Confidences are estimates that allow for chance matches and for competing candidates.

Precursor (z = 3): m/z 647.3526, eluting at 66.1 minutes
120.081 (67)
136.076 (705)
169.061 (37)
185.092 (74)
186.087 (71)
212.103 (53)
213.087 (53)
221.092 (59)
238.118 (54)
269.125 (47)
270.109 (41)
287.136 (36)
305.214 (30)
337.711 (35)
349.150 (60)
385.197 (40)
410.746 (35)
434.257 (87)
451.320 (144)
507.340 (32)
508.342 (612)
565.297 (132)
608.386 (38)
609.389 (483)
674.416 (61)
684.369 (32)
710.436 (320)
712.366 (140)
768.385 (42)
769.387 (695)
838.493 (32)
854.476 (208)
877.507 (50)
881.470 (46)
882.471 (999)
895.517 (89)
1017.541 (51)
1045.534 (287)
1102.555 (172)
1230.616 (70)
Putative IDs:
1) [+304.2071]-EMFGLYGQTTGK[+304.2071] (confident, 99%)
Formula: C75[13C]14H140N16[15N]4O25S | Monoisotopic mass: 1939.0370 Da | Backbone bonds with an ion: 11 of 11 | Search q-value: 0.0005 | Protein's organism: Mus musculus | Observed mass: 1939.036 Da | Order taken from the database: none
Annotated peaks: y1 at 451.320; y2 at 508.342; y3 at 609.389; y4 at 710.436; y5 at 838.493; y6 at 895.517; b1 at 434.257; b2 at 565.297; b3 at 712.366; b4 at 769.387; b5 at 882.471; b6 at 1045.534; b7 at 1102.555; b8 at 1230.616; y5-18^2 at 410.746; y6-18 at 877.507; a3 at 684.369; a5 at 854.476; a6 at 1017.541; internal-GQ at 186.087; internal-YG at 221.092; internal-GQT-18 at 269.125; internal-GQT at 287.136; internal-YGQ at 349.150; imm F at 120.081; imm Y at 136.076; whole tag at 305.214

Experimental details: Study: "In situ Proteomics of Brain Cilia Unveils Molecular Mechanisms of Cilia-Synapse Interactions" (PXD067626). The specimen is from Mus musculus. Recorded for this sample: extract: streptavidin-enriched biotinylated proteins; fraction: fraction 9. Proteins were proteolysed with trypsin. The data were collected using HCD fragmentation.